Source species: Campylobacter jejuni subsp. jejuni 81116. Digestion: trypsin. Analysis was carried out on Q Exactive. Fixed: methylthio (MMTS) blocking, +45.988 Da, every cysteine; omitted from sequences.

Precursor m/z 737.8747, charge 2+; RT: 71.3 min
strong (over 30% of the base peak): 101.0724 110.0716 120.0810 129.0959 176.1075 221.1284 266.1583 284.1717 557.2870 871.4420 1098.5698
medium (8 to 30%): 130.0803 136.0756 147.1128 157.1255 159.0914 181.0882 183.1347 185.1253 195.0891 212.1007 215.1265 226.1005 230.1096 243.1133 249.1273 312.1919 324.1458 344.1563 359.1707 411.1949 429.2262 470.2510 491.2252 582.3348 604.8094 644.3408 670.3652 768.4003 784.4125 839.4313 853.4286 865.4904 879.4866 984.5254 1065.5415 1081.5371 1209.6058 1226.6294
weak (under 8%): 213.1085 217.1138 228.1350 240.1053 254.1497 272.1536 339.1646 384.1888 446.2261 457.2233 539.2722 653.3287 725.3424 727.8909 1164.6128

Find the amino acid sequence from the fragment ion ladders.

Precursor record: m/z 737.8747 | charge 2+ | neutral mass 1473.735 Da.

The y ladder begins at 19.018 (water plus a proton) and is read from the C-terminus:
y1 147.1128: +128.0950 = K
y2 284.1717: +137.0589 = H
y3 470.2510: +186.0793 = W
y4 557.2870: +87.0360 = S
y5 670.3652: +113.0782 = L/I
y6 784.4125: +114.0473 = N
y7 871.4420: +87.0295 = S
y8 984.5254: +113.0834 = L/I
y9 1098.5698: +114.0444 = N
y10 1226.6294: +128.0596 = Q
The whole peptide (MH+) lies 248.11 above the last y ion, matching a gap (could be F + T, in either order)

That gives (248.11 Da)QNLSNLSWHK; these steps do not settle the rest. Any L could be I.

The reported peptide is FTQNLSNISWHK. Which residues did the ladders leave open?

- FT: calculated 248.116, observed 248.11
Whole peptide: calculated 1473.736 Da, measured 1473.735.

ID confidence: very high, 99%
Annotation:
m/z 101.0724: imm Q
m/z 110.0716: imm H
m/z 120.0810: imm F
m/z 147.1128: y1
m/z 159.0914: imm W
m/z 221.1284: a2
m/z 228.1350: NL internal
m/z 284.1717: y2
m/z 324.1458: WH internal
m/z 344.1563: TQN internal
m/z 359.1707: b3-H2O
m/z 470.2510: y3
m/z 491.2252: b4
m/z 539.2722: y4-H2O
m/z 557.2870: y4
m/z 604.8094: y10-H2O++
m/z 670.3652: y5
m/z 784.4125: y6
m/z 853.4286: y7-H2O
m/z 871.4420: y7
m/z 984.5254: y8
m/z 1081.5371: y9-NH3
m/z 1098.5698: y9
m/z 1209.6058: y10-NH3
m/z 1226.6294: y10